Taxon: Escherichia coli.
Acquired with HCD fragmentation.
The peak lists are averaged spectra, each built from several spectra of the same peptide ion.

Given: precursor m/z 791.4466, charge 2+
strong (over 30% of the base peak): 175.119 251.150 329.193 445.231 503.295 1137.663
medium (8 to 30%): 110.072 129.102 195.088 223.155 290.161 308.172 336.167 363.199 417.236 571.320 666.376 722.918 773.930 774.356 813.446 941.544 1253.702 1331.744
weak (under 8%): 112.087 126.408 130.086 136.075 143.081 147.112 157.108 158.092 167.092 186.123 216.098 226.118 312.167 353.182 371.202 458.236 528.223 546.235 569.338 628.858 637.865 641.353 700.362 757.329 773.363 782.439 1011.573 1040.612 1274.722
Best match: HLGHPVKLEIEPGR [confident, 99%]
PTMs: none | Monoisotopic mass: 1580.8787 Da | Bond coverage: 12 of 13 | From protein: Diaminopimelate decarboxylase (lysA, P00861) | Protein positions: 258-271 | Taxon: Escherichia coli | Residues whose order the peaks leave open: P12-G13
Peaks accounted for:
  1137.663 y10
  445.231 b4
  251.150 b2
  329.193 y3
  175.119 y1
  1331.744 y12
  417.236 a4
  110.072 imm. H
  223.155 a2
  666.376 y12++
  1253.702 b11
  722.918 y13++
  308.172 b3
  290.161 b3-H2O
  195.088 internal GH
  571.320 y5
  941.544 y8
  813.446 y7
  569.338 y10++
  1274.722 y11
  782.439 prec-H2O++
  637.865 y11++
  700.362 y6
  167.092 internal GH-CO
  628.858 y11-H2O++
  1040.612 y9
  312.167 y3-NH3
  1011.573 b9
  641.353 b6
  458.236 y4
  158.092 y1-NH3
  157.108 y1-H2O
  112.087 imm. R-NH3